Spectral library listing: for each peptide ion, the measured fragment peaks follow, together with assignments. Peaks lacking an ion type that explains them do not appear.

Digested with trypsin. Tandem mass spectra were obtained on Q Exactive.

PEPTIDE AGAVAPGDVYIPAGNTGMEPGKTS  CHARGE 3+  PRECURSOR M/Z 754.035
```
129.07/132 b2
136.08/480 imm(Y)
189.09/72 y2-H2O
200.10/637 b3
207.10/143 y2
226.12/263 int. APG
228.13/116 int. GAV
270.11/785 int. PGD
271.18/320 a4
283.18/889 int. PGK
299.17/297 b4
325.19/166 int. VAPG
335.19/99 y3
340.16/224 int. PAGN
341.14/98 int. APGD
369.18/462 int. PGDV
384.22/221 int. PGKT
412.22/98 int. EPGK
441.21/92 int. PAGNT
471.26/116 y5-H2O
489.27/999 y5
532.24/554 int. PGDVY
600.30/170 y6-H2O
618.32/105 y6
639.31/96 b8
645.33/190 int. PGDVYI
731.33/84 y7-H2O
738.38/186 b9
806.37/112 y8
901.44/135 b10
1078.49/102 y11
1228.56/89 y13-H2O
1229.56/91 y13-NH3
1246.57/298 y13
```
Certainty: firm

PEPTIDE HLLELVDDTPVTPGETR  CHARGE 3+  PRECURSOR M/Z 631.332
```
155.08/81 int. PG
169.13/526 int. PV-CO
171.11/225 int. TP-CO
173.13/77 int. VT-CO
175.12/233 y1
183.11/82 int. VT-H2O
197.13/376 int. PV
199.11/84 int. TP
201.12/231 int. VT
215.10/83 int. VD
215.14/103 int. LE-CO
217.08/74 int. DT
223.16/294 a2
231.06/105 int. DD
243.13/159 int. LE
251.15/503 b2
276.17/463 y2
280.14/153 y5^2
284.13/87 int. PGE
298.18/236 int. TPV
346.22/250 b3-H2O
364.23/142 b3
462.23/182 y4
493.28/374 b4
542.26/112 y5-NH3
559.28/999 y5
578.37/116 a5
606.36/562 b5
660.33/590 y6
705.43/255 b6
759.40/277 y7
820.45/129 b7
856.45/758 y8
935.48/167 b8
1018.52/99 b9-H2O
1036.54/81 b9
```
Certainty: firm

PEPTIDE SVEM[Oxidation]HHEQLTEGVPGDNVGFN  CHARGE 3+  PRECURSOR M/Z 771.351
```
120.08/999 imm(F)
133.06/661 y1
155.08/141 int. PG
159.11/195 a2
177.10/230 int. GF-CO
187.11/97 b2
205.10/114 int. GF
213.09/68 int. TE-H2O
214.12/67 int. NV
215.14/66 int. LT
231.10/75 int. TE
263.10/106 y2-NH3
270.11/423 int. PGD
280.13/208 y2
288.12/144 int. TEG
384.15/783 int. PGDN
483.22/308 int. PGDNV
497.71/169 b8^2
540.24/192 int. PGDNVG
554.25/126 b9^2
595.77/134 b10-H2O^2
604.77/89 b10^2
669.29/89 b11^2
688.80/109 b12-H2O^2
697.80/423 b12^2
747.34/107 b13^2
802.34/108 y8-NH3
819.36/131 y8
930.40/72 b17-NH3^2
994.40/122 b8
1107.50/128 b9
1330.60/70 b12-CH4SO
1394.60/77 b12
1429.67/90 y14-NH3
1493.67/148 b13
```
Certainty: good